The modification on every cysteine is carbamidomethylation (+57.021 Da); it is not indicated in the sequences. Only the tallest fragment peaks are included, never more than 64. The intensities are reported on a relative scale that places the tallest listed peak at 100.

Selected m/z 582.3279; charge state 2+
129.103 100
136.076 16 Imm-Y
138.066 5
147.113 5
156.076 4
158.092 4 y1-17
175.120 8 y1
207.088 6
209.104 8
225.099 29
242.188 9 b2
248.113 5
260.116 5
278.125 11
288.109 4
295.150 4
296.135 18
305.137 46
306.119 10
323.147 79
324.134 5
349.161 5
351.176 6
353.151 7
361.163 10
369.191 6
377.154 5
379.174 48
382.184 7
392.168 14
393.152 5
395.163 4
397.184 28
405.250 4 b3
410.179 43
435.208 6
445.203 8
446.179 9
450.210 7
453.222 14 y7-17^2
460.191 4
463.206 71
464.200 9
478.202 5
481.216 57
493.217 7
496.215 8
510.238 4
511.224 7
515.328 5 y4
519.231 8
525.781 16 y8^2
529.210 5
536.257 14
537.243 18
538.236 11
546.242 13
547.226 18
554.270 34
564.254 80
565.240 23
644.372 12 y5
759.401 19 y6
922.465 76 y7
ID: LKYDEVIQR (prob. 99%)
Chemical formula: C52H86N14O16 | Theoretical neutral mass: 1162.6346 Da | Error: +5.7 ppm | Bond coverage: 6 of 8 | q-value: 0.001 | Observed mass: 1162.641 Da

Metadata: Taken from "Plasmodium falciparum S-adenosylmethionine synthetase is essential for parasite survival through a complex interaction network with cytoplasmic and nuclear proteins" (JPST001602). Experimental condition: organism: Plasmodium falciparum; strain: NF54; extract: streptavidin pull-down of biotinylated proteins; method: nanoLC-MS/MS Orbitrap Exploris 480 DDA positive mode. Peptides were generated by digestion with trypsin. Ion dissociation was performed by HCD.